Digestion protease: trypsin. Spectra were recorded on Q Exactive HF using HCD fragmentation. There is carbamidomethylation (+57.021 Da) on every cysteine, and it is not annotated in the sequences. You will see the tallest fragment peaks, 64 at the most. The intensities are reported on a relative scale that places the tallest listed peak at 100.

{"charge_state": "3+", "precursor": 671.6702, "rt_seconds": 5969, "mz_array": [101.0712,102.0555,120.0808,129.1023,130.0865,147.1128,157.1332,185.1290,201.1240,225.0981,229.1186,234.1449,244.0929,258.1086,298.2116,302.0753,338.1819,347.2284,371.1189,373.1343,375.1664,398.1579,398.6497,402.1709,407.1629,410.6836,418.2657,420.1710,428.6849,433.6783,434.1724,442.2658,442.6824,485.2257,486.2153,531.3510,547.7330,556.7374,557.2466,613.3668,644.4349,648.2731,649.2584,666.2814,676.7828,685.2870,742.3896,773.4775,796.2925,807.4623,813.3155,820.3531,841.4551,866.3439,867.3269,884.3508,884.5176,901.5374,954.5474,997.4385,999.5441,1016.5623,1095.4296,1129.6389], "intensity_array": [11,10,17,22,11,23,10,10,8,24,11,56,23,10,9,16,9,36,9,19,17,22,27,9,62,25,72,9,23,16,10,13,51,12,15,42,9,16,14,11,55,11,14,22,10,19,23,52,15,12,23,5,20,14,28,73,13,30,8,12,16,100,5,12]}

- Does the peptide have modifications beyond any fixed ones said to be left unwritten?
  Yes. Modification list: oxidation on M7.

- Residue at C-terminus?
  Lysine, symbol K.

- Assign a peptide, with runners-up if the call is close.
  QDHGLDM[+15.9949]ALDQELIALSK
Conf.: confident, 99%
Other candidates: none close

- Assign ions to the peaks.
  a1 (101.0712), E immonium (102.0555), y1-H2O (129.1023), y1-NH3 (130.0865), y1 (147.1128), int. AL-CO (157.1332), int. AL (185.1290), y4-NH3 2+ (201.1240), int. LD (229.1186), y2 (234.1449), b2 (244.0929), int. QE (258.1086), int. LIA (298.2116), y3 (347.2284), int. DQE (373.1343), b7-H2O 2+ (398.1579), b7-NH3 2+ (398.6497), b7 2+ (407.1629), y4 (418.2657), b8-H2O 2+ (433.6783), b8-NH3 2+ (434.1724), y8-H2O 2+ (442.2658), b8 2+ (442.6824), y5 (531.3510), b10-H2O 2+ (547.7330), b10 2+ (556.7374), y6 (644.4349), b6-H2O (648.2731), b6-NH3 (649.2584), b6 (666.2814), b12 2+ (685.2870), y7 (773.4775), b7-NH3 (796.2925), b7 (813.3155), b8-CH4SO (820.3531), b8-H2O (866.3439), b8-NH3 (867.3269), b8 (884.3508), y8 (901.5374), b9 (997.4385), y9-NH3 (999.5441), y9 (1016.5623), y10 (1129.6389)

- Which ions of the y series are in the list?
  y1, y2, y3, y4, y5, y6, y7, y8, y9 and y10.